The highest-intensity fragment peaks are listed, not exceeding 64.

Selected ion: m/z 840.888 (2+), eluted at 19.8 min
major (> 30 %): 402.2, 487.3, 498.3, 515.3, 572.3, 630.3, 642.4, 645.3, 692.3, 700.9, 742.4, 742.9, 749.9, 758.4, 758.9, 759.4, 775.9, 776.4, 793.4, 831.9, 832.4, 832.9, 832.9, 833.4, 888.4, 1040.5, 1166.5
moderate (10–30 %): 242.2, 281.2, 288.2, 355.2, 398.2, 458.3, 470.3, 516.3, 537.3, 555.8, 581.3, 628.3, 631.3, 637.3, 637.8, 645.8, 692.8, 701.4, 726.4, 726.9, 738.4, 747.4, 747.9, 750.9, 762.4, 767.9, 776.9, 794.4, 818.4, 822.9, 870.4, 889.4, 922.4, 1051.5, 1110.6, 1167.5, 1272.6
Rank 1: STVNLDEEKQQQDF
Assignment confidence: secure, 99%
Elemental formula: C70H109N19O29 | Monoisotopic mass: 1679.7639 Da | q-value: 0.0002 | From protein: U4/U6.U5 tri-snRNP-associated protein 1 (SART1, O43290) | Position in protein: 607-620 | Precursor neutral mass: 1679.761 Da
Ions assigned:
- y2, 281.2
- b3, 288.2
- b4, 402.2
- a5, 487.3
- b5-17, 498.3
- b5, 515.3
- b5 isotope, 516.3
- y4, 537.3
- b6, 630.3
- b6 isotope, 631.3
- b12^2, 700.9
- b7-17, 742.4
- b13^2, 758.4
- y6, 793.4
- y6 isotope, 794.4
- prec-18^2, 831.9
- b8-18, 870.4
- b8, 888.4
- b8 isotope, 889.4
- y7, 922.4
- y8, 1051.5
- y9, 1166.5
- y9 isotope, 1167.5
- b11, 1272.6

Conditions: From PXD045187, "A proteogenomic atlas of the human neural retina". The sample comes from Homo sapiens. Digestion enzyme: chymotrypsin. Measured on timsTOF Pro 2. Low-resolution MS/MS; allow 0.5 m/z on fragment masses.